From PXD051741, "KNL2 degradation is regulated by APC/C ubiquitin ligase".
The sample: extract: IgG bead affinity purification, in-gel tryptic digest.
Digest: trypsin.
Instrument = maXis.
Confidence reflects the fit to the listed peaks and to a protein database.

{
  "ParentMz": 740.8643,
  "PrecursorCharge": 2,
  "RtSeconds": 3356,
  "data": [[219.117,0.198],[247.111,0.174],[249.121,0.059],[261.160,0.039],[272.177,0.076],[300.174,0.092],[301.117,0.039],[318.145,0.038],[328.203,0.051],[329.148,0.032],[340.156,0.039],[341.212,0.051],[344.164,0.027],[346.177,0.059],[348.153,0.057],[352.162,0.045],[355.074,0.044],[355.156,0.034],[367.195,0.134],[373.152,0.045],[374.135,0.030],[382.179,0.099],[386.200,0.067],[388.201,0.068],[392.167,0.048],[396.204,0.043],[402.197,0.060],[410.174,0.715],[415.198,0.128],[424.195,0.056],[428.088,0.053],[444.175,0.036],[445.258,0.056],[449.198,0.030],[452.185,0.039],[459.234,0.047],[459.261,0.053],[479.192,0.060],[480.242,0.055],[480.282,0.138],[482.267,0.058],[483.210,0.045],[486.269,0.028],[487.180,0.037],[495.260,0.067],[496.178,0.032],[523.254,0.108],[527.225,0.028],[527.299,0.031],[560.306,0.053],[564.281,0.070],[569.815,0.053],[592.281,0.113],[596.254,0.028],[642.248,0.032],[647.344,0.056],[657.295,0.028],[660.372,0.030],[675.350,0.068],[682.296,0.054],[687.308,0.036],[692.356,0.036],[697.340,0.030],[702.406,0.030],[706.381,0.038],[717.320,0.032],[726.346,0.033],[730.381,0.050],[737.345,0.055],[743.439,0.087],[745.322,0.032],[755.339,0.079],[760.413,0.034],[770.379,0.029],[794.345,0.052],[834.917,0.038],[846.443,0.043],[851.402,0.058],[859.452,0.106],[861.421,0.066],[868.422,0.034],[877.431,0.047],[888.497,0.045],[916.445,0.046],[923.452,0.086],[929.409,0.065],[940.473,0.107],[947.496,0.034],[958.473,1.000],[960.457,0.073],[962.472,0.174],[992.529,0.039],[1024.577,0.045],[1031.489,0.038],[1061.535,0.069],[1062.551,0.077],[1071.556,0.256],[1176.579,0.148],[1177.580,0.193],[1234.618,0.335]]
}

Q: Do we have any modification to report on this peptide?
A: Yes. What should be reported: oxidation on M1.

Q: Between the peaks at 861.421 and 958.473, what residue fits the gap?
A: Subtraction gives 97.052, which matches the residue mass of proline (P) (97.053).

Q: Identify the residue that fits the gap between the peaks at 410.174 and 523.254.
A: Measured gap 113.080 versus residue mass 113.084: a match to leucine or isoleucine (L/I).

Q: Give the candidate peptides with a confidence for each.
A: {"M[Oxidation]VYLPMSYLYGK": "confident"}

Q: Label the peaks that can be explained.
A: 219.117 a2, 247.111 b2, 346.177 b3-CH4SO, 367.195 y3, 382.179 a3, 392.167 b3-H2O, 410.174 b3, 459.261 b4-CH4SO, 480.282 y4, 495.260 a4, 523.254 b4, 592.281 internal PMSYL, 730.381 y6, 755.339 internal PMSYLY, 861.421 y7, 940.473 y8-H2O, 958.473 y8, 1071.556 y9, 1234.618 y10

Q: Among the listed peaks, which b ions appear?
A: b2, b3 and b4.

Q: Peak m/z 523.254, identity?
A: The ion observed at m/z 523.254 is b4. It represents the first 4 residues (MVYL), charge 1+.

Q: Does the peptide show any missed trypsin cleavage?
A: The peptide contains none.